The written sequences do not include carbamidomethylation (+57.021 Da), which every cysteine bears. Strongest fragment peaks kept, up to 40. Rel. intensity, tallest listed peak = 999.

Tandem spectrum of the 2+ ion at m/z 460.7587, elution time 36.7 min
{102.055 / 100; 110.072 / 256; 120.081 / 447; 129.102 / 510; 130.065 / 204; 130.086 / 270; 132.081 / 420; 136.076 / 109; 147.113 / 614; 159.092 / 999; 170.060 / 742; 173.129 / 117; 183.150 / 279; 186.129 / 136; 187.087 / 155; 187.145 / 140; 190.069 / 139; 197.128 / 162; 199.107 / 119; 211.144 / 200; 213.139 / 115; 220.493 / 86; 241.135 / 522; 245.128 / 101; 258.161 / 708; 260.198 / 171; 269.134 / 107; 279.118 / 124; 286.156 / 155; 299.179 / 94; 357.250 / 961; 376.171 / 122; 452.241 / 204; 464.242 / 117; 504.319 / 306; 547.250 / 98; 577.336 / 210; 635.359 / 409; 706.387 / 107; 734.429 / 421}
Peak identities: 147.113 [y1] | 260.198 [y2] | 357.250 [y3] | 504.319 [y4] | 635.359 [y5] | 734.429 [y6] | 286.156 [b2] | 129.102 [y1-H2O] | 130.086 [y1-NH3] | 258.161 [a2] | 452.241 [p-NH3 2+] | 183.150 [internal PI-CO] | 211.144 [internal PI] | 245.128 [internal FP] | 279.118 [internal MF] | 376.171 [internal MFP] | 120.081 [immonium F] | 159.092 [immonium W]
Hits: {"WVMFPIK": "99%"}
Modified residues: none; Calculated monoisotopic mass: 919.4990 Da; Bonds covered: 6 of 6; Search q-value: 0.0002; Stretches of unproven order: none

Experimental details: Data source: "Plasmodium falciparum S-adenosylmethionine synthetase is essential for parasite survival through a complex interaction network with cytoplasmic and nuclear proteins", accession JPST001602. Conditions of this sample: organism: Plasmodium falciparum; strain: NF54; extract: streptavidin pull-down of biotinylated proteins; method: nanoLC-MS/MS Orbitrap Exploris 480 DDA positive mode. The peptides result from digestion with trypsin. The spectra were recorded with HCD fragmentation.